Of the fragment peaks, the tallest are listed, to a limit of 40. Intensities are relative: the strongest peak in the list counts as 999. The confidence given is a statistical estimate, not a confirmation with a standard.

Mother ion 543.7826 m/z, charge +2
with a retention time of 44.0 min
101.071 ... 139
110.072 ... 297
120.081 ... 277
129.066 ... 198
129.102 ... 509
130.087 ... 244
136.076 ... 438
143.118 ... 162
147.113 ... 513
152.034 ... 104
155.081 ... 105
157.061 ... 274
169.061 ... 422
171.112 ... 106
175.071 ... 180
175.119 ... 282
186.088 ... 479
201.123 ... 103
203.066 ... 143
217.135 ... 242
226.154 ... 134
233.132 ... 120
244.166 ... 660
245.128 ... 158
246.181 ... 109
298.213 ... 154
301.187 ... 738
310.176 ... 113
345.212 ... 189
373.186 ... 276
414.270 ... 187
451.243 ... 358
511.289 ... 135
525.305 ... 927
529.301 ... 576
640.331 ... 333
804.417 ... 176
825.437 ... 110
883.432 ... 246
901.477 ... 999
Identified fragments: y(8) at 901.48, y(5) at 529.30, y(1) at 147.11, y(1)-H2O at 129.10, b(2) at 186.09, b(2)-NH3 at 169.06, y(8) 2+ at 451.24, y(6)-NH3 at 640.33, imm(F) at 120.08, int(QPF) at 373.19, y(1)-NH3 at 130.09, y(3) at 345.21, y(7) at 804.42, imm(Q) at 101.07, y(5)-H2O at 511.29
Assignment: GQPFQPSPTK - 98%
Modifications: none
Calculated mass: 1085.5506 Da
Intensity explained: 47%
Precursor neutral mass: 1085.551 Da

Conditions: For digestion, trypsin was used. Fragmentation type: HCD.